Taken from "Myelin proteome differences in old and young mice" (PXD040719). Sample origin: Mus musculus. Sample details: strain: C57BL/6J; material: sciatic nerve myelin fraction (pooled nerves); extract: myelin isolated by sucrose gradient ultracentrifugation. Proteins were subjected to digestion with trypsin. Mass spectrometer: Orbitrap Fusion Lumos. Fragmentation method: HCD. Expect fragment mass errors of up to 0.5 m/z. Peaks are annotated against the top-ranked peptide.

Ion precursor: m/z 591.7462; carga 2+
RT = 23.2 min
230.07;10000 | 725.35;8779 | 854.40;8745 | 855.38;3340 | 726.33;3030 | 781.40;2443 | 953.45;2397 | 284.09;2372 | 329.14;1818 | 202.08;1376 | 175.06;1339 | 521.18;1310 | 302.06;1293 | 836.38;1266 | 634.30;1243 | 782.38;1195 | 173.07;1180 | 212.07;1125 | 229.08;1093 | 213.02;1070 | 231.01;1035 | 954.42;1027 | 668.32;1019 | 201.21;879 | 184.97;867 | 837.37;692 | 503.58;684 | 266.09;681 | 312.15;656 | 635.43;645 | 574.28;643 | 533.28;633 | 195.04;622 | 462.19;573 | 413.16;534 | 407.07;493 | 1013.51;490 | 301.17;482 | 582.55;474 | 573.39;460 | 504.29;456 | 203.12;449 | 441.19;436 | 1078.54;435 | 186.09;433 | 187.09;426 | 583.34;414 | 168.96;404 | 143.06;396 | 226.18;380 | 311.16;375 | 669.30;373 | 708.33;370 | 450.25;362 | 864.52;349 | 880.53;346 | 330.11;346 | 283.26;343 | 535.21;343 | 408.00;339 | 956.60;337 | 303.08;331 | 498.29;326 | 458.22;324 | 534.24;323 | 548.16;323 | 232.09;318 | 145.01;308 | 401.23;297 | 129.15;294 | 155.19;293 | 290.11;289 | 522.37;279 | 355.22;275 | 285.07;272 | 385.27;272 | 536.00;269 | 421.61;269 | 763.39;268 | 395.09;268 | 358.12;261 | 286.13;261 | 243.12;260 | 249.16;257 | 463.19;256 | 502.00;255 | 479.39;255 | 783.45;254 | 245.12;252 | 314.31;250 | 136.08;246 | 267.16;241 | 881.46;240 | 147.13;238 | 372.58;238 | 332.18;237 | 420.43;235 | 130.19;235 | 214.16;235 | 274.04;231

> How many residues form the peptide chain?
Residue count: 10.

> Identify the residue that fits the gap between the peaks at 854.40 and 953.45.
The gap comes to 99.05. The residue that fits is valine (V), residue mass 99.07.

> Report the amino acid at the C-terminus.
Arginine (R)

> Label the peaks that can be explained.
175.06	y1+
202.08	a2+
212.07	b2-H2O+
230.07	b2+
301.17	a3+
311.16	b3-H2O+
312.15	b3-NH3+
329.14	b3+
441.19	b4-NH3+
458.22	b4+
498.29	b5-NH3+
521.18	y4+
522.37	y4+ isotope
634.30	a6+
668.32	y5+
669.30	y5+ isotope
708.33	y6-NH3+
725.35	y6+
726.33	y6+ isotope
836.38	y7-H2O+
854.40	y7+
855.38	y7+ isotope
953.45	y8+
954.42	y8+ isotope

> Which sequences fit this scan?
DNVEGFNCER
Reliability: confident, 99%

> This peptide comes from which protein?
Laminin subunit gamma-1 (Lamc1, P02468), residues 465 to 474.

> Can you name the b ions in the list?
b2, b3 and b4.

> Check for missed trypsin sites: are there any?
No, none.

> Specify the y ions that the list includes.
y1, y4, y5, y6, y7 and y8.